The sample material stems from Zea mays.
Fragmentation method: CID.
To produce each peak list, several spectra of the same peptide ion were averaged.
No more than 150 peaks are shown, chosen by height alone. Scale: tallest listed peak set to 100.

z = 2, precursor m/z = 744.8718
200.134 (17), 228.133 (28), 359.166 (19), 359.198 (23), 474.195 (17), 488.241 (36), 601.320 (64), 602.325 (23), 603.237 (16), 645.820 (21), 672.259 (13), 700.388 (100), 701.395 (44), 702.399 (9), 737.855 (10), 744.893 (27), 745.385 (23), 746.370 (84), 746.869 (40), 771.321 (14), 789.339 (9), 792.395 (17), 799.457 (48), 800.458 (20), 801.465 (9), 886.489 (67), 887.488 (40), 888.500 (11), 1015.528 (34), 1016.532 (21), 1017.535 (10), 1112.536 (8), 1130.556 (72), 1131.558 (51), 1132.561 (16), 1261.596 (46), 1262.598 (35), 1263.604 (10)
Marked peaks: y3 +SPR 359.198; y4 +E 488.241; y5 +I 601.320; y6 +V 700.388; y7 +V 799.457; y8 +S 886.489; y9 +E 1015.528; y11 +MD 1261.596; b2 +NL 228.133; b3 +M 359.166; b4 +D 474.195; b5 +E 603.237; b7 +SV 789.339; b6-H2O 672.259; b7-H2O 771.321; a2 200.134; y5 13C 602.325; y6 13C 701.395; y6 13C2 702.399; y7 13C 800.458; y7 13C2 801.465; y8 13C 887.488; y8 13C2 888.500; y9 13C 1016.532; y9 13C2 1017.535; y11 13C 1262.598; y11 13C2 1263.604
Peptide candidates:
  NLMDESVVIESPR 99%
PTMs: none
Molecular formula: C62H105N17O23S
Calculated mass: 1487.7290 Da
Intensity explained: 68%
Stretches of unproven order: N1-L2, S11-R13